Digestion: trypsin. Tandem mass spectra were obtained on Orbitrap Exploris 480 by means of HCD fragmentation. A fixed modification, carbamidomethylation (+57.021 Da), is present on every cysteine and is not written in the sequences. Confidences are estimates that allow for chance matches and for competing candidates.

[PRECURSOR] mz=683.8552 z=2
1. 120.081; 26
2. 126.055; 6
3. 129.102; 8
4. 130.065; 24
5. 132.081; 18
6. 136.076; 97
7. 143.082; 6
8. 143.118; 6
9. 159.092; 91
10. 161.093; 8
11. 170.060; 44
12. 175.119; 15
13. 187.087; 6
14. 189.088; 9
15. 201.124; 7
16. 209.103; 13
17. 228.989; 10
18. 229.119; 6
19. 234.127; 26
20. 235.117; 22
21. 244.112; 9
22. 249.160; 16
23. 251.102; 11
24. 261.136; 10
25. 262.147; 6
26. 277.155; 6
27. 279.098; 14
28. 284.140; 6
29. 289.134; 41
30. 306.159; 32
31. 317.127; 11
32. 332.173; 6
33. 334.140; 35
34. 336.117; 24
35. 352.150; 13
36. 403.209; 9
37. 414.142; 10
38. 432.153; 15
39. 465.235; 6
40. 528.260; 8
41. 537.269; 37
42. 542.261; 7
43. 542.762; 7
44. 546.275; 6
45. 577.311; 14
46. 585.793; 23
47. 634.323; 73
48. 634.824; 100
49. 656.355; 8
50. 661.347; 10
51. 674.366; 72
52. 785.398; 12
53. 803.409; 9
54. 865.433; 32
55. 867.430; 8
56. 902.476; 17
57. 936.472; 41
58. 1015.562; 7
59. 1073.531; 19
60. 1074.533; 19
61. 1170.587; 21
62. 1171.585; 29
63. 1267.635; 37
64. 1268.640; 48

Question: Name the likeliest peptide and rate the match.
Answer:
#1 STYIVEPPWFK, probability 99%

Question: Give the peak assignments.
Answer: {"F immonium": 120.081, "y1-H2O+": 129.102, "Y immonium": 136.076, "W immonium": 159.092, "a2+": 161.093, "b2+": 189.088, "y2-NH3+": 277.155, "b3-H2O+": 334.140, "b3+": 352.150, "b4+": 465.235, "int. PPWF": 528.260, "y4+": 577.311, "y5+": 674.366, "y6-H2O+": 785.398, "y6+": 803.409, "y7+": 902.476, "y8+": 1015.562, "b9+": 1073.531, "b9+ 13C": 1074.533}
Probable second peptide in the scan: WFDYGIPPHAGFGMGLQR, 3+, precursor 683.66. Ions: y1+ 175.119, y6+ 661.347, y8+ 865.433, y9+ 936.472, y11+ 1170.587, y12+ 1267.635